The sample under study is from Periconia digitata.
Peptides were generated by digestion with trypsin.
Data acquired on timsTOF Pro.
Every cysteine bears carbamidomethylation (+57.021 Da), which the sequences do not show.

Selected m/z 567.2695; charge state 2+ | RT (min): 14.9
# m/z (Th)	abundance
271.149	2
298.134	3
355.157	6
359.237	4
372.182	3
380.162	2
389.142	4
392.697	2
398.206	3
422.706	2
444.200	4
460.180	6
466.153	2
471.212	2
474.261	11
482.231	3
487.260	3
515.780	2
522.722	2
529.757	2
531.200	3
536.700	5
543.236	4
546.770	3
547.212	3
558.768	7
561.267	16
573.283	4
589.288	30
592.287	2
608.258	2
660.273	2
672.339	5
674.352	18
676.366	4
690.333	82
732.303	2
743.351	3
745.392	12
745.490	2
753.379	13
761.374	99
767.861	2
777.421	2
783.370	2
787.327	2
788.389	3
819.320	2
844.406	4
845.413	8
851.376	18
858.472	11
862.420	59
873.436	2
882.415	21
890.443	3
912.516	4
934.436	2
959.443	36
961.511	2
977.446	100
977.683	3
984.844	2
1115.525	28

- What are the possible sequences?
  * GVDTATDDLAR (0.99)

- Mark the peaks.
  355.157: b4-H2O+ | 359.237: y3+ | 372.182: y7-H2O++ | 422.706: y8-H2O++ | 444.200: b5+ | 474.261: y4+ | 529.757: y10-H2O++ | 558.768: prec-NH3++ | 589.288: y5+ | 660.273: b7+ | 690.333: y6+ | 743.351: y7-H2O+ | 761.374: y7+ | 844.406: y8-H2O+ | 862.420: y8+ | 959.443: y9-H2O+ | 977.446: y9+

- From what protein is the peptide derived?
  Glutaredoxin (PDIGIT_LOCUS5215, A0A9W4XP53), residues 46 to 56.

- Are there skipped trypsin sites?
  None were missed.